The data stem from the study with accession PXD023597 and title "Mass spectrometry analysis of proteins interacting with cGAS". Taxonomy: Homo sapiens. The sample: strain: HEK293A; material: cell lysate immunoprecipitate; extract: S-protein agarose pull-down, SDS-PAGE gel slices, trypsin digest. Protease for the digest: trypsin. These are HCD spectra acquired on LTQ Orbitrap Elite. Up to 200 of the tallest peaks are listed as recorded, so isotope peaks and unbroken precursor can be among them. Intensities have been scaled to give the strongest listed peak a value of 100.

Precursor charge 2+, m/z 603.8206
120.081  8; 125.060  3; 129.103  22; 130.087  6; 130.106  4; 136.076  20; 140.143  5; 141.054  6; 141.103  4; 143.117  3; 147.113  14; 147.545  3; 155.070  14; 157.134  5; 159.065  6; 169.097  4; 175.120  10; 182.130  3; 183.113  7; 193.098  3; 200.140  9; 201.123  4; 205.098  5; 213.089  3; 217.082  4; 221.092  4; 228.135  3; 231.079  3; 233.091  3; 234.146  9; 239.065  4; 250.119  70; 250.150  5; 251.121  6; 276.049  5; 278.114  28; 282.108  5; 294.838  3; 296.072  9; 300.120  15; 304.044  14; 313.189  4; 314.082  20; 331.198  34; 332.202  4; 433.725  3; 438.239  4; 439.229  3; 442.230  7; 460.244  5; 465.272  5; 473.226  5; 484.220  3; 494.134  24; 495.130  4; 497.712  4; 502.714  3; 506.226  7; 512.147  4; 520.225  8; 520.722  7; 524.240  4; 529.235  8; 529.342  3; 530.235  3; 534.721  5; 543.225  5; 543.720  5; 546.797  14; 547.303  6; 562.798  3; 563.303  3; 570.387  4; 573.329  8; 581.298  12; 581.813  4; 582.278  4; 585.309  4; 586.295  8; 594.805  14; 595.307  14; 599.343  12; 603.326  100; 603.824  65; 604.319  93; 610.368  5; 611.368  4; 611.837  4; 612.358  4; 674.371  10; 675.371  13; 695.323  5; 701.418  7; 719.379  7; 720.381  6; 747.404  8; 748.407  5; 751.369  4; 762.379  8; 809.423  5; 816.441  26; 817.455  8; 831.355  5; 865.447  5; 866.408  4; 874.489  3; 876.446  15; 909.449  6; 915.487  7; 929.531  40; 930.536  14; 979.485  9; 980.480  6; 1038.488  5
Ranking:
1. [Carbamidomethyl]-GYLDKLEPSK [80%]
Neutral mass: 1205.627 Da
Assignments:
250.119,a2
603.824,parent^2
929.531,y8
331.198,y3
278.114,b2
816.441,y7
129.103,y1-H2O
136.076,Imm-Y
876.446,b7
147.113,y1
546.797,y9^2
930.536,y8+i
234.146,y2
747.404,b6
573.329,y5
442.230,y4-H2O
701.418,y6
506.226,b4
251.121,a2+i
547.303,y9^2+i
130.087,y1-NH3
465.272,y8^2
460.244,y4
748.407,b6+i
130.106,y1-H2O+i
313.189,y3-H2O
332.202,y3+i